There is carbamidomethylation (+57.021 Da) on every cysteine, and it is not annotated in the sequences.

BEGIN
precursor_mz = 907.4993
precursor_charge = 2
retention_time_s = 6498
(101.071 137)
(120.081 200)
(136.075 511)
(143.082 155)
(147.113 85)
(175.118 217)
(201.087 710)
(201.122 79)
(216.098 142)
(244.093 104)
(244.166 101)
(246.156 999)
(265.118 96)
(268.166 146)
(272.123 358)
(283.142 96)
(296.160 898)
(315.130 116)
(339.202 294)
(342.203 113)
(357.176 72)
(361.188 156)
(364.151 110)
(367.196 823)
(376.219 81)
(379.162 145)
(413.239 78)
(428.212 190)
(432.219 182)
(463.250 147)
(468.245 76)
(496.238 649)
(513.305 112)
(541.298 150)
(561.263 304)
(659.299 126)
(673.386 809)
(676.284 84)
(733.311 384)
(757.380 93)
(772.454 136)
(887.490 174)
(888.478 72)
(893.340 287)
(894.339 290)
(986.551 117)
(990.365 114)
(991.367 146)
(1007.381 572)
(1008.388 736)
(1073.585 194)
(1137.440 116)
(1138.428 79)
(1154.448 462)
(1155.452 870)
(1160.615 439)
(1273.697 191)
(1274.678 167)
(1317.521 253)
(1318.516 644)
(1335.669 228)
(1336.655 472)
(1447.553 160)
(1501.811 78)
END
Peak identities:
mz,ion
147.113,y_1 +K
376.219,y_3 +TQ
463.250,y_4 +S
673.386,y_6 +PL
772.454,y_7 +V
887.490,y_8 +D
986.551,y_9 +V
1073.585,y_10 +S
1160.615,y_11 +S
1273.697,y_12 +L
1501.811,y_14 +DL
428.212,b_4
541.298,b_5 +L
296.160,b_3-NH3
513.305,a_5
315.130,int. AQD
342.203,int. DLL
357.176,int. QDL
101.071,imm. Q
Call: LAQDLLSSVDVPLSTQK
Confidence: 99%
PTMs: none | Formula: C79H136N20O28 | Monoisotopic mass: 1812.9833 Da | Backbone bonds with an ion: 12 of 16 | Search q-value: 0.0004 | Peptide ends: one end was not made by the enzyme

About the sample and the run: Digestion: trypsin. The method of fragmentation was HCD.